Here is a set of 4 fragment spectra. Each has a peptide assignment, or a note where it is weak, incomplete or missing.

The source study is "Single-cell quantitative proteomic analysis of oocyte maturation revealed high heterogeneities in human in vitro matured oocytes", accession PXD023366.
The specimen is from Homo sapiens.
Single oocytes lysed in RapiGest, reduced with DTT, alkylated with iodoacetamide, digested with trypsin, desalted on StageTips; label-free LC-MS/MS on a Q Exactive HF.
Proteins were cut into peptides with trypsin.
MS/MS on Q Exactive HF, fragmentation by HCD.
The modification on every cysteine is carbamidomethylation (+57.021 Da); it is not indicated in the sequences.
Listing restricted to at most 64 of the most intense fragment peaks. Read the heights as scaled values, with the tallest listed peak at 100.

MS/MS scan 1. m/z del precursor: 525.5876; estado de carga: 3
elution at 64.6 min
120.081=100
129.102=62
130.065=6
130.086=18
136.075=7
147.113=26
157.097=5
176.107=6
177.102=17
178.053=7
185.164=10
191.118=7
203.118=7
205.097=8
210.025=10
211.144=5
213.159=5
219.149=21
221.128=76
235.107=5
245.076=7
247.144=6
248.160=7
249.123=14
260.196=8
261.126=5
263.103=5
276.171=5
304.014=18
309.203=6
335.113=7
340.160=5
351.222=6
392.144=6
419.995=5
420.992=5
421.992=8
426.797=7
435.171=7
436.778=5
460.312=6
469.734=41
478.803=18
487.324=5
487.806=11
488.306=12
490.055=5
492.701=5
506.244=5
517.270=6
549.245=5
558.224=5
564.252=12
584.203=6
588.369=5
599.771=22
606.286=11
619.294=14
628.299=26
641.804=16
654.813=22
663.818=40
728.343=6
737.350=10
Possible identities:
1) TFAPEEISAMVLTK + a calcium ion in place of two protons (+37.947 Da) (site open) 0.90
Peak labels: F immonium (120.081), y1-H2O (129.102), y1-NH3 (130.086), y1 (147.113), VL-CO internal (185.164), VL internal (213.159), a2 (221.128), y2 (248.160), b2 (249.123), y4 (460.312), b5 (584.203), y11-H2O 2+ (619.294), y11 2+ (628.299), y12-H2O 2+ (654.813), y12 2+ (663.818), y13-H2O 2+ (728.343), y13 2+ (737.350)

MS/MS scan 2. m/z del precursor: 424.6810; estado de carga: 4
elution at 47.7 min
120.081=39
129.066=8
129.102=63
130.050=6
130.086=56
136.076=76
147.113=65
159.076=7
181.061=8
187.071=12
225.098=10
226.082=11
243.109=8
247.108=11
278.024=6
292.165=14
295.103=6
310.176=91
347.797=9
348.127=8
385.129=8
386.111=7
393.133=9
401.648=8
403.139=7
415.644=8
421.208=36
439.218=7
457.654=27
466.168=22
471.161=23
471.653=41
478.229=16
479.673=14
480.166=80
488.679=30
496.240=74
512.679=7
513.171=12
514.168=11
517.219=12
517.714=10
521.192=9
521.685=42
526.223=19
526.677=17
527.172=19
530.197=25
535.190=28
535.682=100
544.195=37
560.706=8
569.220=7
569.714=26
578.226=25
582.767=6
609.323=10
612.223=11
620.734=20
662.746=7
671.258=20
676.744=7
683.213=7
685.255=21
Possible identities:
1) QNCELFEQLGEYK with a calcium ion in place of two protons (+37.947 Da); the site is not settled 0.90
Peak labels: F immonium (120.081), y1-H2O (129.102), y1-NH3 (130.086), Y immonium (136.076), y1 (147.113), b2-H2O (225.098), b2-NH3 (226.082), b2 (243.109), y2-H2O (292.165), y2 (310.176), b3-H2O (385.129), b3-NH3 (386.111), b3 (403.139), y3-H2O (421.208), y3 (439.218), y4-H2O (478.229), y4 (496.240), b4-H2O (514.168), y8-H2O 2+ (517.219), y8-NH3 2+ (517.714), y8 2+ (526.223), y9 2+ (582.767), y5 (609.323)

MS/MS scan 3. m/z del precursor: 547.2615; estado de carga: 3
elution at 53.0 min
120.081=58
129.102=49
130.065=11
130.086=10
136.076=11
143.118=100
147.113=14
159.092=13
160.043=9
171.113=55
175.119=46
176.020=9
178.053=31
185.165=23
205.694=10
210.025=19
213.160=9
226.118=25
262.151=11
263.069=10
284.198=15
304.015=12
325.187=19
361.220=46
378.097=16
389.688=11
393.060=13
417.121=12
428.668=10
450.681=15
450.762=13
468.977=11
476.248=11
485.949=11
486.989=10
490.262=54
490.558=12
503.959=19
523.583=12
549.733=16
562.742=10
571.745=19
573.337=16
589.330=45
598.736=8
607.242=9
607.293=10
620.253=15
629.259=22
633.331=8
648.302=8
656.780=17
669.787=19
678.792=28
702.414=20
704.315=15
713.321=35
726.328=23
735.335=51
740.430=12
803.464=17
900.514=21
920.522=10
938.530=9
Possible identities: unknown

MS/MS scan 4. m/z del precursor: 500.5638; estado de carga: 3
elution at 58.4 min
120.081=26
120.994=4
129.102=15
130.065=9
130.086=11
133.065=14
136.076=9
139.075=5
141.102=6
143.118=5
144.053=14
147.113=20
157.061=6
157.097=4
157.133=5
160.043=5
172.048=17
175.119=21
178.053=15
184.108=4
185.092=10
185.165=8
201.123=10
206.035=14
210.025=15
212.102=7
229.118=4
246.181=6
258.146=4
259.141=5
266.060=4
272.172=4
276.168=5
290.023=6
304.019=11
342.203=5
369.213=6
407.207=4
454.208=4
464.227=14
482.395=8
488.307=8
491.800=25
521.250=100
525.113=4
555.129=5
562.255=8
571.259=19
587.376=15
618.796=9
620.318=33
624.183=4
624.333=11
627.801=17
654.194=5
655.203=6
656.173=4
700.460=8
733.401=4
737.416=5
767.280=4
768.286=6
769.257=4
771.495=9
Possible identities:
1) SDIGEVILVGGMTR, carrying an iron(III) ion in place of three protons (+52.911 Da) at an undetermined site 0.90
Peak labels: y1 (175.119), y2-NH3 (259.141), y2 (276.168), EVI internal (342.203), y3 (407.207), y4 (464.227), y5 (521.250), b5 (555.129), y6 (620.318), b6 (654.194), y7 (733.401), b7 (767.280)